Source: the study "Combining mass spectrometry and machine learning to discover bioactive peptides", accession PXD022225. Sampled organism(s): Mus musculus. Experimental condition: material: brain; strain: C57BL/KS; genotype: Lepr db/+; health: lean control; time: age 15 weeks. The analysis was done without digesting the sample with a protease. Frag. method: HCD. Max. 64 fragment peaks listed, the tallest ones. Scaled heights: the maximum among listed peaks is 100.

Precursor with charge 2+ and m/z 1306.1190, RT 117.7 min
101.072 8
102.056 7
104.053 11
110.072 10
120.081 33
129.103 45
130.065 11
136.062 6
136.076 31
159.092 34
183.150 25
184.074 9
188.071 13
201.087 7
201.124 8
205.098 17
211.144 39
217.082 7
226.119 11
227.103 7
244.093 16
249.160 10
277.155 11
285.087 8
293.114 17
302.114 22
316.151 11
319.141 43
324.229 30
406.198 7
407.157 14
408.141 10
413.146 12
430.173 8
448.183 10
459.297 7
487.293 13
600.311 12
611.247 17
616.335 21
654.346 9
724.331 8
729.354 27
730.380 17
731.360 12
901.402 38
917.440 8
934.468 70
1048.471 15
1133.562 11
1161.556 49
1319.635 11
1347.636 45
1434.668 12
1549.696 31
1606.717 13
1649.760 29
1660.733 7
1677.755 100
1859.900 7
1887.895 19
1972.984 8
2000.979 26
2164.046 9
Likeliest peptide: NDRTIEGDFLWSDGAPLLYENW (confident, 99%)
Calculated monoisotopic mass: 2610.2027 Da | Mass error: +7.9 ppm | Species: Mus musculus | Residues the ladder does not order: N1-I5, G7-D8, P16-L17
Interpreted peaks: y(1) = 205.098, y(2) = 319.141, y(3) = 448.183, y(4) = 611.247, y(5) = 724.331, y(7) = 934.468, b(5) = 600.311, b(6) = 729.354, b(8) = 901.402, b(9) = 1048.471, b(10) = 1161.556, b(11) = 1347.636, b(12) = 1434.668, b(13) = 1549.696, b(14) = 1606.717, b(15) = 1677.755, b(17) = 1887.895, b(18) = 2000.979, b(19) = 2164.046, y(2)-NH3 = 302.114, y(3)-H2O = 430.173, y(7)-NH3 = 917.440, b(15)-NH3 = 1660.733, a(10) = 1133.562, a(11) = 1319.635, a(15) = 1649.760, a(17) = 1859.900, a(18) = 1972.984, internal-PL-CO = 183.150, internal-PL = 211.144, internal-GAP = 226.119, internal-EN = 244.093, internal-LY-CO = 249.160, internal-LY = 277.155, internal-YE = 293.114, internal-PLL = 324.229, internal-LYE = 406.198, internal-YEN = 407.157, internal-PLLY = 487.293, internal-PLLYE = 616.335, internal-PLLYEN = 730.380, immonium E = 102.056, immonium F = 120.081, immonium Y = 136.076, immonium W = 159.092